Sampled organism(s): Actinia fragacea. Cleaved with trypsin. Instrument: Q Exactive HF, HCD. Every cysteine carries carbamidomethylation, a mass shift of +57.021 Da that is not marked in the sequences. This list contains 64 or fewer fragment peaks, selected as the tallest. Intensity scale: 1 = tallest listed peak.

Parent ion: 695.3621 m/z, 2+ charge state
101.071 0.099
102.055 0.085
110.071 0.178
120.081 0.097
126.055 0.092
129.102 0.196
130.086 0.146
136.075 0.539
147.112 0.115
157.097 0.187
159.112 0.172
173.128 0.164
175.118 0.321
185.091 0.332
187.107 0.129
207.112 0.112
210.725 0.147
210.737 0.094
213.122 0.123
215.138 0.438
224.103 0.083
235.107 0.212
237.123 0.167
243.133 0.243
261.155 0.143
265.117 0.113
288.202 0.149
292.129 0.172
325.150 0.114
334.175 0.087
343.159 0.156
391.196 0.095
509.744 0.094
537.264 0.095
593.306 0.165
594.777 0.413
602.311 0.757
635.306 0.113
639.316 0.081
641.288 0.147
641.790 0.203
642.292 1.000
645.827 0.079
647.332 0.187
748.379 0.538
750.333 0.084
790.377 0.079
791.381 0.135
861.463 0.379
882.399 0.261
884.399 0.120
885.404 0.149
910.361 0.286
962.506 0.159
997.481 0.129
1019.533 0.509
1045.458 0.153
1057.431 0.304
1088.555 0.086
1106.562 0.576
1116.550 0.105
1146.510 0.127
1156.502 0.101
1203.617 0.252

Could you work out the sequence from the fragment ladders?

The 2+ precursor ion, m/z 695.3621, has neutral mass 1388.710 Da.

Start at 19.018 (water plus a proton) and follow the y series from the C-terminus:
y1 175.118: +156.100 = R
y2 288.202: +113.084 = L/I
y 647.332: +359.130 = an unread stretch
y 748.379: +101.047 = T
y 861.463: +113.084 = L/I
y 962.506: +101.043 = T
y 1019.533: +57.027 = G
y 1106.562: +87.029 = S
y 1203.617: +97.055 = P
The gap from the last y ion to the whole peptide (MH+) is 186.10, which corresponds to possibly S + V

From these steps alone: [gap 186.10]PSGTLT[gap 359.130]LR. Any L could be I.

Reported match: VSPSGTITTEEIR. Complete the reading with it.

- VS: calculated 186.100, observed 186.10
- TEE: calculated 359.133, observed 359.130
Peptide mass: 1388.715 Da (calculated).

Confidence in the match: 99%
Ions assigned:
- 102.055: Imm-E
- 159.112: a2
- 175.118: y1
- 187.107: b2
- 288.202: y2
- 343.159: internal PSGT
- 593.306: y11-H2O^2+
- 602.311: y11^2+
- 645.827: y12^2+
- 647.332: y5
- 748.379: y6
- 861.463: y7
- 962.506: y8
- 1019.533: y9
- 1088.555: y10-H2O
- 1106.562: y10
- 1203.617: y11